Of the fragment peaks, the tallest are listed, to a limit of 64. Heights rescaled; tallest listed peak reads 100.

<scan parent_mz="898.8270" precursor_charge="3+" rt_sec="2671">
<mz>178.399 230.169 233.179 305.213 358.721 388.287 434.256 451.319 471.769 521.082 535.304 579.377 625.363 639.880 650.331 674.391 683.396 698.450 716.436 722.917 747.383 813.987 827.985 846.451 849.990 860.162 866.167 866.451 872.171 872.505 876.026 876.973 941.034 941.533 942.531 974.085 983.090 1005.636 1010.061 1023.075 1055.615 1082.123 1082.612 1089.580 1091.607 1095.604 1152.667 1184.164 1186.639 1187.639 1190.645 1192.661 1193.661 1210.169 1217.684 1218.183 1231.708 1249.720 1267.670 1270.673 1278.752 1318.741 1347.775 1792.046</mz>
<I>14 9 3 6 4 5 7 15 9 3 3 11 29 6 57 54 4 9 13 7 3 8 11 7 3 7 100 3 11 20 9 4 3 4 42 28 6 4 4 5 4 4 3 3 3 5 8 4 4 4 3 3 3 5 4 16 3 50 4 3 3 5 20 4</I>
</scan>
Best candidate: (tmtpro)-ETDPVK(tmtpro)S(ph)PPLPEHQK(tmtpro)
Estimated confidence: 0.99
Calculated mass: 2693.4611 Da; Backbone bonds with an ion: 13 of 14; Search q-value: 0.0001; Protein match: Chromosome alignment-maintaining phosphoprotein 1 (CHAMP1, Q96JM3); Organism: Homo sapiens; Precursor neutral mass: 2693.459 Da
Peaks accounted for:
cleaved tag: 305.213
y3²⁺: 358.721
b1: 434.256
y1: 451.319
y5²⁺: 471.769
b2: 535.304
y2: 579.377
y8²⁺: 625.363
b6²⁺: 639.880
b3: 650.331
b7-H3PO4²⁺: 674.391
y3: 716.436
b8-H3PO4²⁺: 722.917
b4: 747.383
b10-H3PO4²⁺: 827.985
b5: 846.451
parent-H3PO4³⁺: 866.167
y10-H3PO4²⁺: 876.026
b10²⁺: 876.973
b12-H3PO4²⁺: 941.034
b12-H3PO4²⁺ isotope: 941.533
y5: 942.531
y12-H3PO4²⁺: 974.085
y12²⁺: 1023.075
y6: 1055.615
y14-H3PO4²⁺: 1082.123
y7: 1152.667
y8-H2O: 1231.708
y8: 1249.720
b6: 1278.752
y9-H3PO4: 1318.741
b7-H3PO4: 1347.775

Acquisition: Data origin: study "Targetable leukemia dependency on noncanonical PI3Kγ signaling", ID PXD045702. The biological source of the sample is Homo sapiens. Recorded for this sample: extract: phosphopeptide enrichment (Fe-NTA). Enzyme used for proteolysis: trypsin. Note that the data were acquired on Orbitrap Fusion Lumos with HCD fragmentation.